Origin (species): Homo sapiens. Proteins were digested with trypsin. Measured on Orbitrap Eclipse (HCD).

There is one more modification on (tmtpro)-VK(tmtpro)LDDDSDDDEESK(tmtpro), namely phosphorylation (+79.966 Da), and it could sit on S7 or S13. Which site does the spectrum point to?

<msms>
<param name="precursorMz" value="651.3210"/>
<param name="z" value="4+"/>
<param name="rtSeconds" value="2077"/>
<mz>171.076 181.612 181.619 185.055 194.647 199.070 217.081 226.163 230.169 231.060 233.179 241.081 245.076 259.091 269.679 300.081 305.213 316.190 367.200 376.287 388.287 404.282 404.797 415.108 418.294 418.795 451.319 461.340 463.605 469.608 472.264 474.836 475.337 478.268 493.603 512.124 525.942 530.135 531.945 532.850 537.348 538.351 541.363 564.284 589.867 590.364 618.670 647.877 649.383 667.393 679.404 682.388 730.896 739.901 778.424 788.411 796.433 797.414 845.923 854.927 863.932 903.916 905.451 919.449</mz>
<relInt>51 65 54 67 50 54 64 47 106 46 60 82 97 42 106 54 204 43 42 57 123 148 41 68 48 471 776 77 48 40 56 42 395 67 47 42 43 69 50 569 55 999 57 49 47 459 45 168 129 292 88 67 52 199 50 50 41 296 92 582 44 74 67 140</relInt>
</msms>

Localized to S7: (tmtpro)-VK(tmtpro)LDDDS(ph)DDDEESK(tmtpro). Evidence: y2^2+ at 269.679, y2 at 538.351 and y3 at 667.393. Fits S7. Does not fit S13.

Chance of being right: 0.99
Ion assignments:
m/z 451.319: y1
m/z 226.163: y1^2+
m/z 538.351: y2
m/z 269.679: y2^2+
m/z 667.393: y3
m/z 796.433: y4
m/z 404.282: b1
m/z 418.795: b2^2+
m/z 475.337: b3^2+
m/z 532.850: b4^2+
m/z 590.364: b5^2+
m/z 647.877: b6^2+
m/z 903.916: b10^2+
m/z 649.383: y3-H2O
m/z 778.424: y4-H2O
m/z 682.388: b7-H3PO4^2+
m/z 739.901: b8-H3PO4^2+
m/z 797.414: b9-H3PO4^2+
m/z 854.927: b10-H3PO4^2+
m/z 919.449: b11-H3PO4^2+
m/z 376.287: a1
m/z 199.070: ES-H2O internal
m/z 217.081: ES internal
m/z 231.060: DD internal
m/z 241.081: EE-H2O internal
m/z 245.076: DE internal
m/z 259.091: EE internal
m/z 305.213: tag ion